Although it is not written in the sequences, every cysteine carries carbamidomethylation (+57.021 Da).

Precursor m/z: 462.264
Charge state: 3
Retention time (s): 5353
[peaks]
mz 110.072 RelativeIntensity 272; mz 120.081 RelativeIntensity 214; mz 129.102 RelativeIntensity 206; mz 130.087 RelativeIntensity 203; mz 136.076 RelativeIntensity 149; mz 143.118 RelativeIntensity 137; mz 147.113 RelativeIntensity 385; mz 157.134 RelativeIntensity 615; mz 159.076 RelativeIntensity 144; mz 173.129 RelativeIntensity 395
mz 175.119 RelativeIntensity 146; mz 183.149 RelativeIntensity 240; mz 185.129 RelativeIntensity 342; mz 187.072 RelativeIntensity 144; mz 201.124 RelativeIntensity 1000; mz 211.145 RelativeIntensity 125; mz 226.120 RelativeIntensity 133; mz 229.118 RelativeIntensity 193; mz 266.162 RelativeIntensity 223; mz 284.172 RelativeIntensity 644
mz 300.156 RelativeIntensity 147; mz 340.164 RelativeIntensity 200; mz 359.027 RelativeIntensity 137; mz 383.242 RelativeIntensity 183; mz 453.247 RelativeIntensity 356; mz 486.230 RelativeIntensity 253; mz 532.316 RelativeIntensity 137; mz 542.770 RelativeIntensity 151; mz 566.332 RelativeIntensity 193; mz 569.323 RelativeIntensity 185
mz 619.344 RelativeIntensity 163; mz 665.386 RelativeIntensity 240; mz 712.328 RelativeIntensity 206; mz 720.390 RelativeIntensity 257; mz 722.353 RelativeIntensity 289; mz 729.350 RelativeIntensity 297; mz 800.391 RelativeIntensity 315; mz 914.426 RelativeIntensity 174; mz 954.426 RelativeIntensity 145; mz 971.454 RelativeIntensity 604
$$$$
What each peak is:
mz,ion
147.113,y1+ +K
532.316,y5+
619.344,y6+ +S
720.390,y7+ +T
226.120,b2+ +PQ
340.164,b3+ +N
453.247,b4+ +I
566.332,b5+ +L
129.102,y1-H2O+
130.087,y1-NH3+
First choice: PQNILVTSSGQIK
Match confidence: 99%
Monoisotopic mass: 1383.7722 Da
Explained intensity: 21%
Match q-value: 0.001
Stretches of unproven order: P1-Q2, S9-I12

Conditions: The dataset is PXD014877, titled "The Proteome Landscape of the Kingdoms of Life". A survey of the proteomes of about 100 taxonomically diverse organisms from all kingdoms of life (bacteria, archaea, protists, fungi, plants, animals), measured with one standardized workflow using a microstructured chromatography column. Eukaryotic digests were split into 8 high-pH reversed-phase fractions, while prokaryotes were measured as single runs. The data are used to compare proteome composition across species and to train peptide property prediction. Peptides were generated by digestion with trypsin. Spectra from Q Exactive, fragmentation method HCD.